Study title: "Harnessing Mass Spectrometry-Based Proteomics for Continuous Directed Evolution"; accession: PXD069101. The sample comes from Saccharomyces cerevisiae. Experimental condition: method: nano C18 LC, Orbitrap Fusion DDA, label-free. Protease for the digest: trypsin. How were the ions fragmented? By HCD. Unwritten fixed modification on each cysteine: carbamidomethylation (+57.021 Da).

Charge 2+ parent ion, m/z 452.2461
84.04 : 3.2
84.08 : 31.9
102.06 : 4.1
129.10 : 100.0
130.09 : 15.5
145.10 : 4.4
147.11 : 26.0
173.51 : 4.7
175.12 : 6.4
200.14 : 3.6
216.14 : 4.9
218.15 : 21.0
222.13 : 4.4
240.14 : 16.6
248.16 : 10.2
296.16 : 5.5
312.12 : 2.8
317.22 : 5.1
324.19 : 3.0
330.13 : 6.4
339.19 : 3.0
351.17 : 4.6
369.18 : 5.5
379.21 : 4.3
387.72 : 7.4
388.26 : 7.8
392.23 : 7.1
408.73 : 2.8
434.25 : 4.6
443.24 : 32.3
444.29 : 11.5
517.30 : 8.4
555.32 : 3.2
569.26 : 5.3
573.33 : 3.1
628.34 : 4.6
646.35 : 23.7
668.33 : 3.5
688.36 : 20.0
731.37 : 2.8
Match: SKDEPVTK - very strong, 99%
Modifications: none | Formula: C38H66N10O15 | Calculated monoisotopic mass: 902.4709 Da | Precursor mass error: +7.4 ppm | Explained intensity: 60% | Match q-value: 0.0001 | Taxon: Saccharomyces cerevisiae | Order not fixed by the main ion series: P5-V6
Assigned peaks: 129.10 [y1-H2O] | 443.24 [p-H2O++] | 84.08 [imm(K-NH3)] | 147.11 [y1] | 688.36 [y6] | 130.09 [y1-NH3] | 444.29 [y4] | 248.16 [y2] | 216.14 [b2] | 102.06 [imm(E)] | 84.04 [imm(E-H2O)] | 555.32 [y5-H2O] | 573.33 [y5] | 408.73 [y7++]